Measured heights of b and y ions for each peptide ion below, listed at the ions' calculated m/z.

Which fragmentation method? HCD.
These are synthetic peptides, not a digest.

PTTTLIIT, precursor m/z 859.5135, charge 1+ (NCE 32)
199.108 14.0 "b(2)"
300.155 26.0 "b(3)"
401.203 37.0 "b(4)"
514.287 100.0 "b(5)"
627.371 98.0 "b(6)"
740.455 35.0 "b(7)"

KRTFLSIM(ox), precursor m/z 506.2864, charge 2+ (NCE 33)
166.053 100.0 "y(1)"
279.137 18.0 "y(2)"
285.203 2.0 "b(2)"
366.169 2.0 "y(3)"
367.221 7.0 "b(6)(2+)"
386.251 1.0 "b(3)"
423.763 5.0 "b(7)(2+)"
479.253 1.0 "y(4)"
533.319 5.0 "b(4)"
646.404 23.0 "b(5)"
733.436 37.0 "b(6)"
846.520 33.0 "b(7)"

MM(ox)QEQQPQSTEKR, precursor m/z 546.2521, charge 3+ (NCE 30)
175.119 10.0 "y(1)"
279.083 33.0 "b(2)"
303.214 17.0 "y(2)"
310.672 4.0 "y(5)(2+)"
407.142 11.0 "b(3)"
423.227 84.0 "y(7)(2+)"
432.257 5.0 "y(3)"
487.257 4.0 "y(8)(2+)"
533.304 11.0 "y(4)"
536.184 18.0 "b(4)"
551.286 7.0 "y(9)(2+)"
615.807 19.0 "y(10)(2+)"
620.336 50.0 "y(5)"
664.243 19.0 "b(5)"
679.837 58.0 "y(11)(2+)"
748.395 16.0 "y(6)"
753.354 29.0 "y(12)(2+)"
792.302 18.0 "b(6)"
845.448 100.0 "y(7)"
973.506 6.0 "y(8)"
1101.565 5.0 "y(9)"

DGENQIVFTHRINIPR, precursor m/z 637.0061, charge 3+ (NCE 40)
173.056 44.0 "b(2)"
175.119 49.0 "y(1)"
272.172 48.0 "y(2)"
302.098 32.0 "b(3)"
384.746 9.0 "y(6)(2+)"
385.256 12.0 "y(3)"
416.141 20.0 "b(4)"
453.275 23.0 "y(7)(2+)"
499.299 16.0 "y(4)"
503.799 31.0 "y(8)(2+)"
544.200 7.0 "b(5)"
577.333 66.0 "y(9)(2+)"
612.383 26.0 "y(5)"
626.867 100.0 "y(10)(2+)"
683.409 53.0 "y(11)(2+)"
747.439 18.0 "y(12)(2+)"
768.484 2.0 "y(6)"
804.460 15.0 "y(13)(2+)"
868.981 2.0 "y(14)(2+)"
1006.590 1.0 "y(8)"
1153.659 1.0 "y(9)"

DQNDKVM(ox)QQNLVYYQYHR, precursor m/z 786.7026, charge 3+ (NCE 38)
175.119 58.0 "y(1)"
244.093 50.0 "b(2)"
301.132 9.0 "b(5)(2+)"
312.178 19.0 "y(2)"
358.136 5.0 "b(3)"
383.685 3.0 "y(5)(2+)"
424.184 4.0 "b(7)(2+)"
465.217 5.0 "y(6)(2+)"
473.163 11.0 "b(4)"
475.241 24.0 "y(3)"
488.214 5.0 "b(8)(2+)"
552.243 6.0 "b(9)(2+)"
601.258 7.0 "b(5)"
603.300 29.0 "y(4)"
609.264 4.0 "b(10)(2+)"
665.806 7.0 "b(11)(2+)"
700.326 20.0 "b(6)"
766.363 52.0 "y(5)"
847.361 12.0 "b(7)"
929.426 100.0 "y(6)"
975.420 7.0 "b(8)"
1028.495 51.0 "y(7)"
1141.579 15.0 "y(8)"
1217.521 3.0 "b(10)"
1255.622 10.0 "y(9)"